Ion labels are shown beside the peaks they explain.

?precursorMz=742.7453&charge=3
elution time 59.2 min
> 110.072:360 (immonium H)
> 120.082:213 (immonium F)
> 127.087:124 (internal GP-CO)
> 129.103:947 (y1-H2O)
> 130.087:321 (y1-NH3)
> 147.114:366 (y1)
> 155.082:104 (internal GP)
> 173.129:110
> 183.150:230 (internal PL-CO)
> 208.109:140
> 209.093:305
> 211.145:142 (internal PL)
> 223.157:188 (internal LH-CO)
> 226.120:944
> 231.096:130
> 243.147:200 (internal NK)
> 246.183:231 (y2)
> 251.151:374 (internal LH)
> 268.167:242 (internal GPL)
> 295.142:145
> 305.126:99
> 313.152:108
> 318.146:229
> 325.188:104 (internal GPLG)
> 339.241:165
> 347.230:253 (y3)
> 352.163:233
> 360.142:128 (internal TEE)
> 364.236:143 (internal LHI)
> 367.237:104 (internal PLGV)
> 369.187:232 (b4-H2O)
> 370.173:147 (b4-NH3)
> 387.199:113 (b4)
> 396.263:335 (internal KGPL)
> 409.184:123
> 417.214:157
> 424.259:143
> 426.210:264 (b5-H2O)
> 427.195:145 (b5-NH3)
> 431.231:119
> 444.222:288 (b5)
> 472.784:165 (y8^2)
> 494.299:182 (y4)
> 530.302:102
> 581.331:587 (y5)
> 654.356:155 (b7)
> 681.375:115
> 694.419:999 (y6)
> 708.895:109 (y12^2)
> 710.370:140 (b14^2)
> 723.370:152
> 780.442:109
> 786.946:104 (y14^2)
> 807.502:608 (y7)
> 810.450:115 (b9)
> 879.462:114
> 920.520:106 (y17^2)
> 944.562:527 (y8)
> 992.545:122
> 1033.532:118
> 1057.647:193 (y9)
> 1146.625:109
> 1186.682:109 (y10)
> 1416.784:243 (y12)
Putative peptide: GSNKGPLGVTEELHIISFTVK, almost certain, 99%
Modified residues: none | Elemental formula: C100H164N26O31 | Precursor error: +3.8 ppm | Matched intensity: 72% | From protein: Signal transducer and activator of transcription 2 (STAT2, P52630) | Protein positions: 416-436 | Order taken from the database: G1-K4, P6-L7, G8-V9, T10-E11

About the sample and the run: Sampled organism(s): Homo sapiens. The protease used was trypsin. For these spectra the fragmentation method was HCD.